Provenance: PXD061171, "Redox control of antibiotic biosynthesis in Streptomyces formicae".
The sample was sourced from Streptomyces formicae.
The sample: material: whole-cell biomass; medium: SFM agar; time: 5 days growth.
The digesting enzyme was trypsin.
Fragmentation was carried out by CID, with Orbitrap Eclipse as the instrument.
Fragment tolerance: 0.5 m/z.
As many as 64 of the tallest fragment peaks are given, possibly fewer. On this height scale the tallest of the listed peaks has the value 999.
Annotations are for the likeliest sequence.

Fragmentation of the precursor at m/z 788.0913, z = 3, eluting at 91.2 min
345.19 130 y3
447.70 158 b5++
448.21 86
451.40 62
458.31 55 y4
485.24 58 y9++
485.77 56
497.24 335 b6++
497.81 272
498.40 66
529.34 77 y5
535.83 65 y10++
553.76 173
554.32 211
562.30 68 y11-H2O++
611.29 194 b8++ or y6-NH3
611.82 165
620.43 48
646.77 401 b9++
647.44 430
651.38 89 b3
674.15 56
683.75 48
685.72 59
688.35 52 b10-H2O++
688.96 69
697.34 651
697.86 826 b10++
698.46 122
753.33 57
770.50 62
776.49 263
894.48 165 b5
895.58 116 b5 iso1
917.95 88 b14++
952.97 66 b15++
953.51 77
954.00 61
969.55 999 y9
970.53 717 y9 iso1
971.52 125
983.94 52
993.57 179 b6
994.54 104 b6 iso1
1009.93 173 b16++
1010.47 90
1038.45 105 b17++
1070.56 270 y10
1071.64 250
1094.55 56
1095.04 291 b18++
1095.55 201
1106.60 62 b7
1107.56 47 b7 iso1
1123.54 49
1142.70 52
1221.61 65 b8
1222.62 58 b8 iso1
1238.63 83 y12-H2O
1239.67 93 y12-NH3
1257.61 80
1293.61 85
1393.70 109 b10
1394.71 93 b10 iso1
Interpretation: (tmtpro)-QAFNEVLDATPDEVALGIR, probability 99%
Modifications: a TMTpro tag on the N-terminus | Theoretical neutral mass: 2361.2501 Da | Error: +0.8 ppm | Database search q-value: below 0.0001 | Measured neutral mass: 2361.252 Da | Stretches of unproven order: Q1-F3, N4-E5, P11-V14